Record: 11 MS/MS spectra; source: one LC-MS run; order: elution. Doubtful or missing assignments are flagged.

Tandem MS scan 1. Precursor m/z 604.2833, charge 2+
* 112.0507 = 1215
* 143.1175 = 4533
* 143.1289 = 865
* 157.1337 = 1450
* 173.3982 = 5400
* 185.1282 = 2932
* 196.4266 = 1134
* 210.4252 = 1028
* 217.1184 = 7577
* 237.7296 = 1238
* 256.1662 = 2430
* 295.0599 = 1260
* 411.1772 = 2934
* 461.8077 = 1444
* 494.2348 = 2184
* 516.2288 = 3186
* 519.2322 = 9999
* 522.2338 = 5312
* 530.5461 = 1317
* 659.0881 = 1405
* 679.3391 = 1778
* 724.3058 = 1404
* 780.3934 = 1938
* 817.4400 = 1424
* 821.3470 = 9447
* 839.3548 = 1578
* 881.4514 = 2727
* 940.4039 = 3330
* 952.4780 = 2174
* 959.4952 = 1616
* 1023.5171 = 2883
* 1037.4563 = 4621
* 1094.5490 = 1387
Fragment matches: 143.12 a2 | 217.12 y2 | 411.18 y8-H2O++ | 516.23 y5 | 519.23 y10++ | 522.23 int(PTDAH) | 821.35 y8-H2O | 839.35 y8 | 940.40 y9 | 1037.46 y10
Proposed peptides:
- GIPTDAHPSDPT [0.85]
- other [0.15]
Monoisotopic mass: 1206.5517 Da

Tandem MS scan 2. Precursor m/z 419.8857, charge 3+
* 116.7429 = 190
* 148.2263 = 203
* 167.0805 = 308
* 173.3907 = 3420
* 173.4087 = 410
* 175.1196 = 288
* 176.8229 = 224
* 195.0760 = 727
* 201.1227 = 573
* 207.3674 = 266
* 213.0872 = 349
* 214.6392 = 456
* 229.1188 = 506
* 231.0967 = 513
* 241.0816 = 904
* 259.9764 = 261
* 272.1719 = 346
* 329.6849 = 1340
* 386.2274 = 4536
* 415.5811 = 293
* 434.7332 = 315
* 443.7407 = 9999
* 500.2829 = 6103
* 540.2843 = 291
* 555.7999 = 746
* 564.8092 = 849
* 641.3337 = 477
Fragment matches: 175.12 y1 | 201.12 int(LD-CO) | 214.64 y3++ | 229.12 int(LD) | 231.10 a2 | 241.08 b2-H2O | 272.17 y2 | 329.68 y5++ | 386.23 y6++ | 434.73 y7-H2O++ | 443.74 y7++ | 500.28 y8++ | 540.28 y4-NH3 | 555.80 y9-H2O++ | 564.81 y9++ | 641.33 y5-NH3
Proposed peptides:
- EELDLTERPR [0.99]
Monoisotopic mass: 1256.6361 Da

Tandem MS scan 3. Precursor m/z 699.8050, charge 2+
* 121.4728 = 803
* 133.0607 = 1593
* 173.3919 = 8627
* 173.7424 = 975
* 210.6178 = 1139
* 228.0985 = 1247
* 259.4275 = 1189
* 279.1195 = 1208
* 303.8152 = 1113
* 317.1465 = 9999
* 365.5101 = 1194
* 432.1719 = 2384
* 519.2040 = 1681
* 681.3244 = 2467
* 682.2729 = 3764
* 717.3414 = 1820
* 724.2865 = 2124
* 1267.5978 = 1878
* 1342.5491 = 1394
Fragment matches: 133.06 y1 | 228.10 b3-H2O | 317.15 y3 | 432.17 y4 | 519.20 y5 | 682.27 y6 | 717.34 b8
Proposed peptides:
- GSTISGDVYSDPSN [0.90]
Monoisotopic mass: 1397.5947 Da

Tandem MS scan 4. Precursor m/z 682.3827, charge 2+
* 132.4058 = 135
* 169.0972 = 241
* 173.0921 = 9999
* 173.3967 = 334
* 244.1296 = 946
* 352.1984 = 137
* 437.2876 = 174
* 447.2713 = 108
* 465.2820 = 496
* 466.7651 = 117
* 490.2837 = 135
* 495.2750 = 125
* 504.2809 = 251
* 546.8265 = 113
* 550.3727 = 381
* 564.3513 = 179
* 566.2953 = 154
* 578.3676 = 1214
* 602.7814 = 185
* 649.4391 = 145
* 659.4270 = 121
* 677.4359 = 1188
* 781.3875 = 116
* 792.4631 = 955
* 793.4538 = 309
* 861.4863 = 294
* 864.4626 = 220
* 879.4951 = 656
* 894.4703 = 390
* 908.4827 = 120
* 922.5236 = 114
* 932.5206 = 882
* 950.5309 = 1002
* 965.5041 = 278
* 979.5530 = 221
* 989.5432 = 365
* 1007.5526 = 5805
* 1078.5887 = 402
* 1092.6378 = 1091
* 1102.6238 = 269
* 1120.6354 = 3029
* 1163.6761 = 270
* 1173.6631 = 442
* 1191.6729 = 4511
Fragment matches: 169.10 int(AP) | 173.09 y2 | 244.13 y3 | 352.20 int(LTH) | 437.29 a4 | 447.27 b4-H2O | 465.28 b4 | 466.77 b9-H2O++ | 495.28 b10-H2O++ | 504.28 b10++ | 550.37 a5 | 578.37 b5 | 649.44 a6 | 659.43 b6-H2O | 677.44 b6 | 792.46 b7 | 861.49 b8-H2O | 879.50 b8 | 932.52 b9-H2O | 950.53 b9 | 979.55 a10 | 989.54 b10-H2O | 1007.55 b10 | 1092.64 a11 | 1102.62 b11-H2O | 1120.64 b11 | 1163.68 a12 | 1173.66 b12-H2O | 1191.67 b12
Proposed peptides:
- LLTHLVDSAGLAPG [0.99]
Monoisotopic mass: 1362.7507 Da

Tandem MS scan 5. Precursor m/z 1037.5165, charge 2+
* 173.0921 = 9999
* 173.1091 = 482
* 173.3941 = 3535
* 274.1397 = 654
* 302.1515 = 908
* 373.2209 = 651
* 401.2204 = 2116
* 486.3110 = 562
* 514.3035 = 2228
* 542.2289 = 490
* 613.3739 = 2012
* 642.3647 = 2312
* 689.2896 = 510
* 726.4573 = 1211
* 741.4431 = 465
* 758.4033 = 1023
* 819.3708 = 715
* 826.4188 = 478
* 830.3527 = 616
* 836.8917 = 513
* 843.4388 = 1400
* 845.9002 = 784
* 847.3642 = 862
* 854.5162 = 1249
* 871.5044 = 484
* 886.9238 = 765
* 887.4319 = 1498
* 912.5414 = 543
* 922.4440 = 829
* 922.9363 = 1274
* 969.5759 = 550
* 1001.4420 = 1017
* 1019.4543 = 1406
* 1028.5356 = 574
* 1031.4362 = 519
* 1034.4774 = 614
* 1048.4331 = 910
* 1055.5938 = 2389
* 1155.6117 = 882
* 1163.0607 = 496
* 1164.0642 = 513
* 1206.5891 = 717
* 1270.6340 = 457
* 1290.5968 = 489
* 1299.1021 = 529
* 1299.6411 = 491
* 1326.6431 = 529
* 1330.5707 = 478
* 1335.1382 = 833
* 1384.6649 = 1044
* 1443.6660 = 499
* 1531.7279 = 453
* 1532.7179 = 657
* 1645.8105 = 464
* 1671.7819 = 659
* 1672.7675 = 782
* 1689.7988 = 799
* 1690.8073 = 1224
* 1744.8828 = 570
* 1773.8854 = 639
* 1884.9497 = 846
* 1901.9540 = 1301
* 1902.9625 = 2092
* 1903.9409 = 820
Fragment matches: 173.09 y2 | 274.14 y3 | 302.15 int(PGF) | 401.22 int(PGFV) | 486.31 a5 | 514.30 b5 | 613.37 b6 | 642.36 int(PGFVIQ) | 689.29 y7-H2O | 726.46 b7 | 854.52 b8 | 1001.44 y10-H2O | 1019.45 y10 | 1055.59 b11 | 1330.57 y14-H2O | 1443.67 y15-H2O | 1689.80 y17-H2O | 1690.81 y17-H2O isotope | 1901.95 b19 | 1902.96 b19 isotope
Proposed peptides:
- VIPGFVIQGGSPTNNDFGTPG [0.90]
Monoisotopic mass: 2073.0167 Da

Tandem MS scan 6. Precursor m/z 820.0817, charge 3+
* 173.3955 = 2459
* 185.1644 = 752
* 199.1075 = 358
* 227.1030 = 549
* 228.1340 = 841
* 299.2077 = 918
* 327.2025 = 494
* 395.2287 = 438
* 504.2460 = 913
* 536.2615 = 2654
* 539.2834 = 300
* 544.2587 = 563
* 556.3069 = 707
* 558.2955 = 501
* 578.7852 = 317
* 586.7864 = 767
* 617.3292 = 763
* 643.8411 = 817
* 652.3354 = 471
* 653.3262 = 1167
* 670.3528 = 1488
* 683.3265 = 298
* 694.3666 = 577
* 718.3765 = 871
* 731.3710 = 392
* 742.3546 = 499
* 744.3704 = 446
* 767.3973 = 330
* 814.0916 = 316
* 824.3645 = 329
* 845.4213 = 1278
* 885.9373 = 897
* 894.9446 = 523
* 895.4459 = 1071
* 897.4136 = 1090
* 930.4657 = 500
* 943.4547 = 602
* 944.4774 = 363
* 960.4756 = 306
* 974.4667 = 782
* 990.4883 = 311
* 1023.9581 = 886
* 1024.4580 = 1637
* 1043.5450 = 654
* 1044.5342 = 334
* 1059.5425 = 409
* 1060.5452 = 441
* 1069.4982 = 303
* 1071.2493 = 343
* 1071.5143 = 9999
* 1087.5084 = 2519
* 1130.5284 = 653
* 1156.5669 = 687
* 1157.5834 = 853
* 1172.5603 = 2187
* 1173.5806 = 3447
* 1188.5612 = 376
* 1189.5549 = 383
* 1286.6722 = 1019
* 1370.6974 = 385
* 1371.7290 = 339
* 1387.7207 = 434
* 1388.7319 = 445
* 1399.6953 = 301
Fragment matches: no ion series assigned
Proposed peptides: none found

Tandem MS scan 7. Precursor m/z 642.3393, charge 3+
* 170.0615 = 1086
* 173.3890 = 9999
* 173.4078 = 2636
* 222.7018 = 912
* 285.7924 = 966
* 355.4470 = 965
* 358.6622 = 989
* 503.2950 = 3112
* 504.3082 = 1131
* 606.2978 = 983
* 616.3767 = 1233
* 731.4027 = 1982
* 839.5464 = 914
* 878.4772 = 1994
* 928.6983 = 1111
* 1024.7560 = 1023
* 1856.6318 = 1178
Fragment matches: 503.30 y5 | 616.38 y6 | 731.40 y7 | 878.48 y8
Proposed peptides:
- EIATYVAEGLFDLGITGR [0.60]
- other [0.40]

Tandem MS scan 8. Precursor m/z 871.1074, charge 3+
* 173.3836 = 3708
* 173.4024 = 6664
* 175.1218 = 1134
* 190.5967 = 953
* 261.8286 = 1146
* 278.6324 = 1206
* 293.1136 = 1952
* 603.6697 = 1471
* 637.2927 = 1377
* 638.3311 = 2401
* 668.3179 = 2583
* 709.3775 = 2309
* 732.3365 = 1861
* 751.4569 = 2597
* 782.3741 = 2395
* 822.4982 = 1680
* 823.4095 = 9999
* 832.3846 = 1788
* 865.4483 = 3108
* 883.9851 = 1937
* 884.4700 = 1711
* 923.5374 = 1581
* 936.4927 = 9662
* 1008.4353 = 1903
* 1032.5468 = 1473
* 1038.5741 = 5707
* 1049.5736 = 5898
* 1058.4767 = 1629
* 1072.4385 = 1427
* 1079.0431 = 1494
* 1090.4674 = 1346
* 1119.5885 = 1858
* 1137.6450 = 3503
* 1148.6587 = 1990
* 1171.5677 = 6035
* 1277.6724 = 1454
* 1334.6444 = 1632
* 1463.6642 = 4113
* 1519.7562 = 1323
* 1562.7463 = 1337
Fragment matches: 175.12 y1 | 293.11 int(YE) | 638.33 y5 | 823.41 y7 | 936.49 y8 | 1032.55 y9-NH3 | 1049.57 y9 | 1058.48 b11 | 1148.66 y10 | 1171.57 b12 | 1277.67 y11 | 1334.64 b13 | 1463.66 b14 | 1562.75 b15
Proposed peptides:
- VVGEAPEGFDGLYEVLLNAQTYAR [0.90]
Monoisotopic mass: 2610.2966 Da

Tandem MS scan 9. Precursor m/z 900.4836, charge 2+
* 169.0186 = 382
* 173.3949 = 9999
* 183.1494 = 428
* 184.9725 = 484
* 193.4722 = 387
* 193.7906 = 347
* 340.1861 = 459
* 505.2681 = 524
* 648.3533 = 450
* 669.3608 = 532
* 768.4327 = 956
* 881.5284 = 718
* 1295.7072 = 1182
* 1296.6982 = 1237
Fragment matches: 183.15 a2 | 340.19 int(PIE) | 505.27 y4 | 669.36 b6 | 768.43 b7 | 1295.71 b12
Proposed peptides:
- LPDPFVVIATQNPIEF [0.90]
Monoisotopic mass: 1798.9505 Da

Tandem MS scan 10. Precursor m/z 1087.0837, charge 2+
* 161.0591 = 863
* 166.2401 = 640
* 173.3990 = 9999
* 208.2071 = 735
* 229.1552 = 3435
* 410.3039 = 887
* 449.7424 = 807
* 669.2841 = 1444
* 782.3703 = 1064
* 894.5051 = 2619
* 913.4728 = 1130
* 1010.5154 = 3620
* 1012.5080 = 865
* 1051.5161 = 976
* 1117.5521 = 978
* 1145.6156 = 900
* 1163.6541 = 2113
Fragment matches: 229.16 y2 | 894.51 b8 | 913.47 y8 | 1010.52 y9 | 1145.62 b11-H2O | 1163.65 b11
Proposed peptides:
- LPEVGVLWPATPPPDFDLPL [0.60]
- other [0.40]

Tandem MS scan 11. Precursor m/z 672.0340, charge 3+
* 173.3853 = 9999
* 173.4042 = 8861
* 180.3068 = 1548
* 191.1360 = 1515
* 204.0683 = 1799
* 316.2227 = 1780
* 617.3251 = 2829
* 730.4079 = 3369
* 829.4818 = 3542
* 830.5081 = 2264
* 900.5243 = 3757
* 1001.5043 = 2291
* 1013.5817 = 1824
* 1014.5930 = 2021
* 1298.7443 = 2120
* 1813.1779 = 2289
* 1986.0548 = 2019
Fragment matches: 617.33 y5 | 730.41 y6 | 829.48 y7 | 900.52 y8 | 1001.50 b10 | 1013.58 y9 | 1014.59 y9 isotope
Proposed peptides:
- VDDGYAAPLVIAVIEELAR [0.90]
Monoisotopic mass: 2013.0783 Da

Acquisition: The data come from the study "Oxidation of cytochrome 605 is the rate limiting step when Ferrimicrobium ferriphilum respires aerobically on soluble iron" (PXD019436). The sample analysed here came from Ferrimicrobium acidiphilum DSM 19497. Conditions of this sample: run type: fraction series; strain: DSM 19497; material: cells; fraction: basic reverse phase fraction 02. Protease for the digest: trypsin. Spectra were acquired by HCD fragmentation; the instrument was Orbitrap Fusion.